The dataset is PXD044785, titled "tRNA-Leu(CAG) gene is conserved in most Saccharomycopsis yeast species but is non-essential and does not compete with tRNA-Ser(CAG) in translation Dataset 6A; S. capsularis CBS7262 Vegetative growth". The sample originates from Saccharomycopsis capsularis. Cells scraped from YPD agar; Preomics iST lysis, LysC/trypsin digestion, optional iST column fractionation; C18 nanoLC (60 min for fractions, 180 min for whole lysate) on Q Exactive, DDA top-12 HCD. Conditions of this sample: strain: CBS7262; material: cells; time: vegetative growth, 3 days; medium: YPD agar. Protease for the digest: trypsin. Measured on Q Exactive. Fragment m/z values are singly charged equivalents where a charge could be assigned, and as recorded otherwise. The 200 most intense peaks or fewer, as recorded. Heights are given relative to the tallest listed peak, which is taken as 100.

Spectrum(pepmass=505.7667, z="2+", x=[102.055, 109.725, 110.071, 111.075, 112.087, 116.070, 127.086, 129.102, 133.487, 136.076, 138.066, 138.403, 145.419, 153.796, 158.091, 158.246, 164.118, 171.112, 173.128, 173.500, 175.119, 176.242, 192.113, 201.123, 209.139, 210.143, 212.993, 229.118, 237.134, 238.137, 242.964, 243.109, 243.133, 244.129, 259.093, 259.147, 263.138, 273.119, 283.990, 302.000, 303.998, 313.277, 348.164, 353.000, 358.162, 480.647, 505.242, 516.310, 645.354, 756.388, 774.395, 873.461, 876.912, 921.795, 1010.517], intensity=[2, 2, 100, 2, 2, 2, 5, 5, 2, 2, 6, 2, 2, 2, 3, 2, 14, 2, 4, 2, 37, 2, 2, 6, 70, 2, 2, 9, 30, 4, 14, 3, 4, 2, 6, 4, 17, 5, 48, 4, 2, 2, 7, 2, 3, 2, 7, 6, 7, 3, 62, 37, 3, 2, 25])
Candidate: HVEELIDR
Match confidence: high
Next best: n/a
PTMs: none
Molecular formula: C43H71N13O15
Precursor mass error: -0.4 ppm
Bonds covered: 5 of 7
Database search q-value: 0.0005
Protein match: Citrate synthase (DASC09_048470, A0AAV5QSZ0)
Residues: 154-161
Order taken from the database: L5-D7
Peak assignments: 175.119 y1, 516.310 y4, 645.354 y5, 774.395 y6, 873.461 y7, 237.134 b2, 158.091 y1-NH3, 273.119 y2-NH3, 756.388 y6-H2O, 348.164 b3-H2O, 209.139 a2, 1010.517 precursor, 201.123 int VE-CO, 229.118 int VE, 243.133 int EL, 259.093 int EE, 358.162 int VEE, 102.055 immonium E, 110.071 immonium H, 112.087 immonium R-NH3, 111.075 immonium H 13C, 210.143 a2 13C, 238.137 b2 13C